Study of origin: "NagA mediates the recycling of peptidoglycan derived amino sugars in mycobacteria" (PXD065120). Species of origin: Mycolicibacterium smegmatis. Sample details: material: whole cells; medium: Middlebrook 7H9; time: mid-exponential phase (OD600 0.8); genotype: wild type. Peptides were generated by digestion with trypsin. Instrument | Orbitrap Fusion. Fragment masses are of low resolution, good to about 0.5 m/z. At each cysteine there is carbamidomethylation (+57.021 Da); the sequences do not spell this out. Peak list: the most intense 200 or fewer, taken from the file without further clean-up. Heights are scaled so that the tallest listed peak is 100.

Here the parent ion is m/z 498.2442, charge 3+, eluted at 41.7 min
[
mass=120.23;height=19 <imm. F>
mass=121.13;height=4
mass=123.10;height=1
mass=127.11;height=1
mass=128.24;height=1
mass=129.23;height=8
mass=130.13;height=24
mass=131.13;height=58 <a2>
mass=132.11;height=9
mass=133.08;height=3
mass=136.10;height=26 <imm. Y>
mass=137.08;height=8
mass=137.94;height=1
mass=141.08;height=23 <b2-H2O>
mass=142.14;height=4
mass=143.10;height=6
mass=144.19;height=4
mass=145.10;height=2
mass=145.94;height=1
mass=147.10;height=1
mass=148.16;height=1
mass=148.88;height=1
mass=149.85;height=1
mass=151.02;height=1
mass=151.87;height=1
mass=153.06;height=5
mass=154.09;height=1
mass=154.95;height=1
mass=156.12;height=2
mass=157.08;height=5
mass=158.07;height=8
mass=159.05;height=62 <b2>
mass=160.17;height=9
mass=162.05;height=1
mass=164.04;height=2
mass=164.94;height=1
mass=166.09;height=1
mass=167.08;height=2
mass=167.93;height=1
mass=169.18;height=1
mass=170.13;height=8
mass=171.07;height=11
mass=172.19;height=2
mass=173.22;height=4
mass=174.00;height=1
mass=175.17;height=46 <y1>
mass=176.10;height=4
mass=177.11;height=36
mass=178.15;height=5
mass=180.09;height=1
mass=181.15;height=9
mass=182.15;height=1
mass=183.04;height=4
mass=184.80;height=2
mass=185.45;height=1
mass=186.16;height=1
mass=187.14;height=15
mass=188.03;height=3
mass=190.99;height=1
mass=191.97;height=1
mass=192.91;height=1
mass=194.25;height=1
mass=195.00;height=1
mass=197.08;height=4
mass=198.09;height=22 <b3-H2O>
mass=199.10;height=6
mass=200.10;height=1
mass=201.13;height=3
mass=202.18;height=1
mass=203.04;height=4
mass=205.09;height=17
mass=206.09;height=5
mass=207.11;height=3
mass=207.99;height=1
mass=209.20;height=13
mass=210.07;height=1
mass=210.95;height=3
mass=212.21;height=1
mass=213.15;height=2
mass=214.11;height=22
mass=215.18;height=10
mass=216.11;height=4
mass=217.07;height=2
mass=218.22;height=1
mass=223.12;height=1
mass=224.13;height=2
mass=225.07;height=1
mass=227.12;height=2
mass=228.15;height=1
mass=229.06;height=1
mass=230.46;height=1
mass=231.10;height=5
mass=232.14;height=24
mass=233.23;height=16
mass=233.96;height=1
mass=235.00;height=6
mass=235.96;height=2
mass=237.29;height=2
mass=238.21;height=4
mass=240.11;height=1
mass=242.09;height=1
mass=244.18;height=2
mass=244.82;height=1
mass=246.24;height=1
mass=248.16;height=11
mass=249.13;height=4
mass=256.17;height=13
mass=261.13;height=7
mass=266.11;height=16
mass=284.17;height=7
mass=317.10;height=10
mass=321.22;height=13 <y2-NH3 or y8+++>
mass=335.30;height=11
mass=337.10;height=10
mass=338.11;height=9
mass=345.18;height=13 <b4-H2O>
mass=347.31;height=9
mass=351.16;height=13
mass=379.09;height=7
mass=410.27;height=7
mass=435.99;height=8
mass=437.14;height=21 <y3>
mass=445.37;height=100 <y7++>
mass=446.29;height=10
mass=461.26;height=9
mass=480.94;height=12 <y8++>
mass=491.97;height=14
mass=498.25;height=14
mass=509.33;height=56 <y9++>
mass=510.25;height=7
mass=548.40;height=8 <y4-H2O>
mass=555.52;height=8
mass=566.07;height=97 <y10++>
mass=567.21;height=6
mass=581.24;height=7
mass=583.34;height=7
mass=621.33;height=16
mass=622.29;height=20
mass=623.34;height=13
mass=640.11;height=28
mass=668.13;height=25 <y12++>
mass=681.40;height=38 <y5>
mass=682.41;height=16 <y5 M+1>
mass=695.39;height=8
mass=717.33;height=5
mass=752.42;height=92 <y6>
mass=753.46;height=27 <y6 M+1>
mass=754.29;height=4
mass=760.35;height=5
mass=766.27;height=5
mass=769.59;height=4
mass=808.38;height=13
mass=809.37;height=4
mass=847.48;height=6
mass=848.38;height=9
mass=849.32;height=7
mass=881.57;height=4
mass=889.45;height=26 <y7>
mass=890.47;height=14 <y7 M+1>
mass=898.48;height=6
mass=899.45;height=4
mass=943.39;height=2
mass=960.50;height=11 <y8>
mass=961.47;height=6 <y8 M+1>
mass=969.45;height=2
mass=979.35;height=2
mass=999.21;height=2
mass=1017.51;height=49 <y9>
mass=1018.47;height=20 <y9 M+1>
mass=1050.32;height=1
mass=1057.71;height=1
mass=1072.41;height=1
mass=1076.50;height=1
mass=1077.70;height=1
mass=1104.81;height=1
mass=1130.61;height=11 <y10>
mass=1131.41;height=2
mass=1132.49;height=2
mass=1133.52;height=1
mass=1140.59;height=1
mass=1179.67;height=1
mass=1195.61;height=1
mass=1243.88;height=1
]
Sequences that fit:
1. GTGFLGAHADEVYR, probability 99%
Mods: none; Calculated mass: 1491.7106 Da; Backbone bonds with an ion: 9 of 13; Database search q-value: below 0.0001; Residues the ladder does not order: G1-T2, G3-F4, D10-E11, V12-Y13